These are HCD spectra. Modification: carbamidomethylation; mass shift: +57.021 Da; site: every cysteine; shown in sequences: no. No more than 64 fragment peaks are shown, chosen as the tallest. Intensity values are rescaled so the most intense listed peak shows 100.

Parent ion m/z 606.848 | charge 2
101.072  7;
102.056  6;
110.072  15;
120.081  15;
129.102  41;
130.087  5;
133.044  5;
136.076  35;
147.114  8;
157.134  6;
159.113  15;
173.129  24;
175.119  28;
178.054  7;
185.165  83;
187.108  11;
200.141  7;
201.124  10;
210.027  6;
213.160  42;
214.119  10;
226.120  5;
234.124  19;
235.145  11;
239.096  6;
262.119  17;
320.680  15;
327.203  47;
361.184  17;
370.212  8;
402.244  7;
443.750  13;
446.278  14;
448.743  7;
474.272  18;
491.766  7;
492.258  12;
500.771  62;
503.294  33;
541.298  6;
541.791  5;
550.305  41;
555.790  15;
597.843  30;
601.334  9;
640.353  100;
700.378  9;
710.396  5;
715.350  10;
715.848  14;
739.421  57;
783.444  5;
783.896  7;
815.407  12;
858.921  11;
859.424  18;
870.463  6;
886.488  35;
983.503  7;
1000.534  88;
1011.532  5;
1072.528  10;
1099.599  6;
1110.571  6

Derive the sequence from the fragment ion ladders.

The neutral mass is 1211.681 Da for the 2+ precursor at m/z 606.848.

From a start of water plus a proton (19.018), the y ions read from the C-terminal end:
y1 175.119: +156.101 = R
y3 402.244: +227.125 = a gap that may be A + R, or L/I + N, or Q + V (this step gives no order)
y4 503.294: +101.050 = T
y5 640.353: +137.059 = H
y6 739.421: +99.068 = V
y7 886.488: +147.067 = F
y8 1000.534: +114.046 = N
y9 1099.599: +99.065 = V
From the last y ion to the intact peptide (MH+): 113.09 = L/I

Start at 1.007 (a proton) and follow the b series from the N-terminus:
b2 213.160: +212.153 = a gap that may be L/I + V (this step gives no order)
b3 327.203: +114.043 = N
b4 474.272: +147.069 = F
b6 710.396: +236.124 = a gap that may be H + V (this step gives no order)

So far the sequence reads LVNFVHT<227.125>R, with masses in place of the unread parts. L stands for leucine or isoleucine, which have the same mass.

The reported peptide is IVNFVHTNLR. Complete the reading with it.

NL weighs 227.127, for the gap of 227.125.
Peptide mass: 1211.677 Da (calculated).

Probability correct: 99%
Peak identities:
| m/z | ion |
|---|---|
| 175.119 | y1+ |
| 402.244 | y3+ |
| 503.294 | y4+ |
| 640.353 | y5+ |
| 320.680 | y5++ |
| 739.421 | y6+ |
| 370.212 | y6++ |
| 886.488 | y7+ |
| 443.750 | y7++ |
| 1000.534 | y8+ |
| 500.771 | y8++ |
| 1099.599 | y9+ |
| 550.305 | y9++ |
| 213.160 | b2+ |
| 327.203 | b3+ |
| 474.272 | b4+ |
| 710.396 | b6+ |
| 983.503 | y8-NH3+ |
| 491.766 | y8-H2O++ |
| 492.258 | y8-NH3++ |
| 541.298 | y9-H2O++ |
| 541.791 | y9-NH3++ |
| 185.165 | a2+ |
| 446.278 | a4+ |
| 597.843 | p-H2O++ |
| 214.119 | int. VN |
| 234.124 | int. NF-CO |
| 262.119 | int. NF |
| 361.184 | int. VNF |
| 110.072 | Imm-H |
| 120.081 | Imm-F |